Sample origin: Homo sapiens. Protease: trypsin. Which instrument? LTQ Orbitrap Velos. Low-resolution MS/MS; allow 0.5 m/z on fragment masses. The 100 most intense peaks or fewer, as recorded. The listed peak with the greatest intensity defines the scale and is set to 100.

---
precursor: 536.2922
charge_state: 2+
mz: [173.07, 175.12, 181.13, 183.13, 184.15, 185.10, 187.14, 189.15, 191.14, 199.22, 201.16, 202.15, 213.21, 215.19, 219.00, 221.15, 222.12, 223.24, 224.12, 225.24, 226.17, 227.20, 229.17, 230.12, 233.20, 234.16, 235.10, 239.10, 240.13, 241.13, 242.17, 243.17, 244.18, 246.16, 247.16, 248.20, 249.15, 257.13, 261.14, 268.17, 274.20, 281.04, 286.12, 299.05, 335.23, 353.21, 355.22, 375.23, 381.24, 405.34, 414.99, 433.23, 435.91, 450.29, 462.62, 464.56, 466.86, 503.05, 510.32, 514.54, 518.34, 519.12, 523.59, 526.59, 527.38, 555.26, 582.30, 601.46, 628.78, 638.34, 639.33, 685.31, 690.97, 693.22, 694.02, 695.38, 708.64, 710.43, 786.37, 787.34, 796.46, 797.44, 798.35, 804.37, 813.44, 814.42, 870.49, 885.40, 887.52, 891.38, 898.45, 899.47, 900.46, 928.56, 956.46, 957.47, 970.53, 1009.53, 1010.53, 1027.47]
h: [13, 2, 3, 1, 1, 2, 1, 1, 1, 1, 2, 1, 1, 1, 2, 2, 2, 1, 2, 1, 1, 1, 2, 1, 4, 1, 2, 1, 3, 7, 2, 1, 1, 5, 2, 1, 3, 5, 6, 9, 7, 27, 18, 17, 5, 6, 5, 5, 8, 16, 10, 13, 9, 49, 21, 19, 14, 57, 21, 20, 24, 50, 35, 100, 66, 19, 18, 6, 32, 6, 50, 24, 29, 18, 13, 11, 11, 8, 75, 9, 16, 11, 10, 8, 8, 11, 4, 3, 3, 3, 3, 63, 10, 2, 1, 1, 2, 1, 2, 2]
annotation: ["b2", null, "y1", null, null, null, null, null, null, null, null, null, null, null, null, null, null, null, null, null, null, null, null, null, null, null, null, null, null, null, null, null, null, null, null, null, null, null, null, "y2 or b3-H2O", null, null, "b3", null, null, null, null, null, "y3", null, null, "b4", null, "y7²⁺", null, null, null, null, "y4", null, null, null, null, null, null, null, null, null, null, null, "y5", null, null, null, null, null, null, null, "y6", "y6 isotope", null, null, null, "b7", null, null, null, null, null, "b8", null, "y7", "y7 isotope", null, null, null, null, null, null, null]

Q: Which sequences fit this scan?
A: TALFEEISR[+6.0201]
Confidence: 0.99

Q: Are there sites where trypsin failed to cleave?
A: No.

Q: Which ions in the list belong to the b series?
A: b2, b3, b4, b7 and b8.

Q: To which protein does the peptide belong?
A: Structural maintenance of chromosomes protein 1A (SMC1A, Q14683), residues 152 to 160.